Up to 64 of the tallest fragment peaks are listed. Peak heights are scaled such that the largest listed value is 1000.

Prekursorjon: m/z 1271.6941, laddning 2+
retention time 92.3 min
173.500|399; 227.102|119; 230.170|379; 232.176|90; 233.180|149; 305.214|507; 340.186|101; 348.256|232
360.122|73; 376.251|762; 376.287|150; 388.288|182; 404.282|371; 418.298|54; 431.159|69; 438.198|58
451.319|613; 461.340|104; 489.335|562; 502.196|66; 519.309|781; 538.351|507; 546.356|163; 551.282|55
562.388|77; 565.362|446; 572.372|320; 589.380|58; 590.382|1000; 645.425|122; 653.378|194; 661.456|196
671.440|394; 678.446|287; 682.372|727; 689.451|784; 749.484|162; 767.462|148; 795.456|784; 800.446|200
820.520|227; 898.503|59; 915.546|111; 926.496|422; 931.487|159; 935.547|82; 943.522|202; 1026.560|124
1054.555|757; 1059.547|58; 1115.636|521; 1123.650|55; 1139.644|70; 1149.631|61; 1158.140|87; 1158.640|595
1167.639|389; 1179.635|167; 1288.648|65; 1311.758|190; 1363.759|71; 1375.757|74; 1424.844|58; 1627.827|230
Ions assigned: 451.319 = y_1 +K(tmtpro), 565.362 = y_2 +N, 678.446 = y_3 +L, 749.484 = y_4 +A, 820.520 = y_5 +A, 935.547 = y_6 +D, 1179.635 = y_8 +PM(ox), 1375.757 = y_10 +PV, 404.282 = b_1 +(tmtpro)-V, 519.309 = b_2 +D, 682.372 = b_3 +Y, 795.456 = b_4 +I, 926.496 = b_5 +M, 1054.555 = b_6 +Q, 1167.639 = b_7 +L, 1363.759 = b_9 +PV, 1115.636 = y_8-CH4SO, 1311.758 = y_10-CH4SO, 1424.844 = y_11-CH4SO, 800.446 = y_12-NH3^2, 1149.631 = b_7-H2O, 376.287 = a_1, 767.462 = a_4, 898.503 = a_5, 1026.560 = a_6, 1139.644 = a_7, 360.122 = int. PM(ox)D, 431.159 = int. PM(ox)DA, 502.196 = int. PM(ox)DAA, 305.214 = cleaved tag
Top candidate: (tmtpro)-VDYIMQLPVPM(ox)DAALNK(tmtpro)
Match confidence: high
Modified residues: a TMTpro tag on the N-terminus, oxidation on M11 and a TMTpro tag on K17
Formula: C102[13C]14H190N22[15N]4O32S2
Precursor mass error: -3.8 ppm
Bond coverage: 14 of 16
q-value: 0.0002
Protein's organism: Rattus norvegicus
Residues the ladder does not order: P8-V9, P10-M11

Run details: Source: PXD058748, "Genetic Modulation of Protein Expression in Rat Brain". The sample under study is from Rattus norvegicus. Conditions of this sample: material: whole brain. Digested with trypsin. MS instrument: Orbitrap Fusion | fragmentation: HCD.